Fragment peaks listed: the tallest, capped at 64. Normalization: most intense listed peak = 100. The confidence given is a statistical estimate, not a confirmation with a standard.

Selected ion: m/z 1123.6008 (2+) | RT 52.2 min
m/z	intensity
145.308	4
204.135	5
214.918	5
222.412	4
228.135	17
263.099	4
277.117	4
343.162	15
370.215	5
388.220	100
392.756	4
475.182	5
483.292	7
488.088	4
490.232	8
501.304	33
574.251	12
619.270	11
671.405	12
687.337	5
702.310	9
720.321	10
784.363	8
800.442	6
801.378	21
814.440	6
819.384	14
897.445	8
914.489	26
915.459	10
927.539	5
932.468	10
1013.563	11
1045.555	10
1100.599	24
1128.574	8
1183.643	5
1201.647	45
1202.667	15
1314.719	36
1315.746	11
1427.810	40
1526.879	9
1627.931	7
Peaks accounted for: 204.135 = y2 +GK, 388.220 = y4 +PS, 501.304 = y5 +L, 671.405 = y7 +GI, 800.442 = y8 +E, 914.489 = y9 +N, 1013.563 = y10 +V, 1100.599 = y11 +S, 1201.647 = y12 +T, 1314.719 = y13 +L, 1427.810 = y14 +L, 1526.879 = y15 +V, 1627.931 = y16 +T, 228.135 = b2 +NL, 343.162 = b3 +D, 490.232 = b4 +F, 619.270 = b5 +E, 720.321 = b6 +T, 819.384 = b7 +V, 932.468 = b8 +L, 1045.555 = b9 +L, 370.215 = y4-18, 483.292 = y5-18, 1183.643 = y12-18, 702.310 = b6-18, 801.378 = b7-18, 915.459 = b8-17, 1128.574 = b10-18, 277.117 = FE internal
Sequence: NLDFETVLLTSVNEGILPSGK, secure, 99%
Mods: none | Molecular formula: C100H164N24O34 | Calculated mass: 2245.1842 Da | Precursor mass error: +1.3 ppm | Explained intensity: 84% | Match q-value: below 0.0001 | Species: Cellulophaga lytica | Neutral mass: 2245.187 Da

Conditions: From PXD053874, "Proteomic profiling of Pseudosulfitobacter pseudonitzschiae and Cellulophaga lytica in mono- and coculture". The study's record names Cellulophaga lytica and Pseudosulfitobacter pseudonitzschiae. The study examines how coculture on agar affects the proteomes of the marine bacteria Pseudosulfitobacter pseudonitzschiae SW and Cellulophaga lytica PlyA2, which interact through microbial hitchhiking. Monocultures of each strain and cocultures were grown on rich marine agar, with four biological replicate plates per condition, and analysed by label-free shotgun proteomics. Recorded for this sample: material: cells from agar colonies; medium: RMAR agar (1.2% agar). The digestion used trypsin. Acquired on Orbitrap Exploris 480 with HCD.